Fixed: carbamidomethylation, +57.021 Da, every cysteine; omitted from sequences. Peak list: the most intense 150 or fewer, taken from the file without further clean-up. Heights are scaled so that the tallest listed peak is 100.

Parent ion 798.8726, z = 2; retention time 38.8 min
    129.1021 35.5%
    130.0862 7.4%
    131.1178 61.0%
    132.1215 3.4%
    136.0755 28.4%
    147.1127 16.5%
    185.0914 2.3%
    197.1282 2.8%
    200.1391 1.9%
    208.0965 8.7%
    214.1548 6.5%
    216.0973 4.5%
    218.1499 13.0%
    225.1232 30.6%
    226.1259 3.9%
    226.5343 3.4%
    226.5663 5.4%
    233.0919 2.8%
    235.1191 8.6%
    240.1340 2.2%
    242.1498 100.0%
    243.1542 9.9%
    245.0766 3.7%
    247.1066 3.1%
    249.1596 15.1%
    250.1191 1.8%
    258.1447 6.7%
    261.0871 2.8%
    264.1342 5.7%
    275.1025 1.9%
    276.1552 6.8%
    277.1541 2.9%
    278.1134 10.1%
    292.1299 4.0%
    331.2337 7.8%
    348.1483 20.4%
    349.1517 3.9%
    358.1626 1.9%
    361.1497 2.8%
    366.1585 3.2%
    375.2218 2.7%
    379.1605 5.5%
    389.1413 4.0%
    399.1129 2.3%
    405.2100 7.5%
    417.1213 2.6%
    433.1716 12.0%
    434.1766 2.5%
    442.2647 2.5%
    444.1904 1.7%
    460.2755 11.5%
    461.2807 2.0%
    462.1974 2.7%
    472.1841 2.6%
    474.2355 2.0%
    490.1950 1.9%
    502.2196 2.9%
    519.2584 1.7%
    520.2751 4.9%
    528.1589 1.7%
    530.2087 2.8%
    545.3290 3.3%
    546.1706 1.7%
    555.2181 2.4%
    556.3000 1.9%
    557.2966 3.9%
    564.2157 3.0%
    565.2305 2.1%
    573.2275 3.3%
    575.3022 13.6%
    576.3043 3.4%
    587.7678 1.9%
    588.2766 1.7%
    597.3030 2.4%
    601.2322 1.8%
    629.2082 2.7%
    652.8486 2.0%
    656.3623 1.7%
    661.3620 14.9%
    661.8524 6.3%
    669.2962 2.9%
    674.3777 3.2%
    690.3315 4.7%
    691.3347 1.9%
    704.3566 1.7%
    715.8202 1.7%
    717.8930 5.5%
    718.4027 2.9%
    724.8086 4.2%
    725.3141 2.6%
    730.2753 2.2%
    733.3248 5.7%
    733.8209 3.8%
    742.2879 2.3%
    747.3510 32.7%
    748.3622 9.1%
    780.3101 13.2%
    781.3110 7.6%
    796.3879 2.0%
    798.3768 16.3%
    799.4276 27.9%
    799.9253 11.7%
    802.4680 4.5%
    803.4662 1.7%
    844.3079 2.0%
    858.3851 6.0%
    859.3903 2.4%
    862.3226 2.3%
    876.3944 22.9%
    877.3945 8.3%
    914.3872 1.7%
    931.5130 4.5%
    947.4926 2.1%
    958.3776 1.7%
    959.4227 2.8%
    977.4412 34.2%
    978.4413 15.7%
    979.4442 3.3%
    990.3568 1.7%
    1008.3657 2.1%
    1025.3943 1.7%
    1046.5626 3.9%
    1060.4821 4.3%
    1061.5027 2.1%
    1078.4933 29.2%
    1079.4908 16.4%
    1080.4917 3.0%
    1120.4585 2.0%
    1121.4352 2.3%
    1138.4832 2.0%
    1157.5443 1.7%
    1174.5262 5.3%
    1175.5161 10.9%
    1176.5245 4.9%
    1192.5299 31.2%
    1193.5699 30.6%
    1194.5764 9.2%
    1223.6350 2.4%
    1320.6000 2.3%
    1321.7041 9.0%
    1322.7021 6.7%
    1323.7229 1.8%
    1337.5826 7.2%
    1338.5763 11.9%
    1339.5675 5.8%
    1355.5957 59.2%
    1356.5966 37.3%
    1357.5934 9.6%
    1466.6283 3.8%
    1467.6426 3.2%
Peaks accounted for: y1-H2O = 129.1021; y1-NH3 = 130.0862; Imm-Y = 136.0755; y1 = 147.1127; y2-H2O = 200.1391; a2 = 214.1548; internal-NT = 216.0973; y2 = 218.1499; b2-NH3 = 225.1232; b2-NH3 isotope = 226.1259; b2 = 242.1498; b2 isotope = 243.1542; internal-DE = 245.0766; internal-YN-CO = 250.1191; internal-QY-CO = 264.1342; internal-YN = 278.1134; internal-QY = 292.1299; y3 = 331.2337; internal-DEL = 358.1626; internal-YNT-H2O = 361.1497; internal-YNT = 379.1605; b3 = 405.2100; y4-H2O = 442.2647; y4 = 460.2755; y4 isotope = 461.2807; b4 = 519.2584; y5-H2O = 557.2966; y5 = 575.3022; y5 isotope = 576.3043; y11-H2O++ = 587.7678; y12-H2O++ = 669.2962; y6 = 690.3315; y6 isotope = 691.3347; y13-H2O++ = 733.3248; y13-H2O++ isotope = 733.8209; y7 = 747.3510; y8-H2O = 858.3851; y8-H2O isotope = 859.3903; y8 = 876.3944; y8 isotope = 877.3945; y9-H2O = 959.4227; y9 = 977.4412; y9 isotope = 978.4413; y9 2nd isotope = 979.4442; y10-H2O = 1060.4821; y10 = 1078.4933; y10 isotope = 1079.4908; y10 2nd isotope = 1080.4917; y11-H2O = 1174.5262; y11-NH3 = 1175.5161; y11-NH3 isotope = 1176.5245; y11 = 1192.5299; y12-H2O = 1337.5826; y12-NH3 = 1338.5763; y12 = 1355.5957; y12 isotope = 1356.5966; y12 2nd isotope = 1357.5934; y13-NH3 = 1466.6283; y13-NH3 isotope = 1467.6426
Ranking: {"LQYNTTEGDDELAK": "very strong, 99%"}
PTMs: none | Theoretical neutral mass: 1595.7315 Da | Error: -0.5 ppm | Explained intensity: 60% | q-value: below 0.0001 | Protein match: Transcriptional regulator with HTH domain and aminotransferase domain (Ferpe_0343, H9UAE1) | Protein positions: 65-78 | Species: Fervidobacterium pennivorans | Observed mass: 1595.731 Da | Residues whose order the peaks leave open: L1-Q2

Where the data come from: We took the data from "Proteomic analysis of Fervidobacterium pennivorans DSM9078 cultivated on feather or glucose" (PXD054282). The sample was taken from Fervidobacterium pennivorans DSM 9078. The sample: strain: DSM 9078; genome: CP003260. Digestion: trypsin. Instrument | Orbitrap Exploris 480.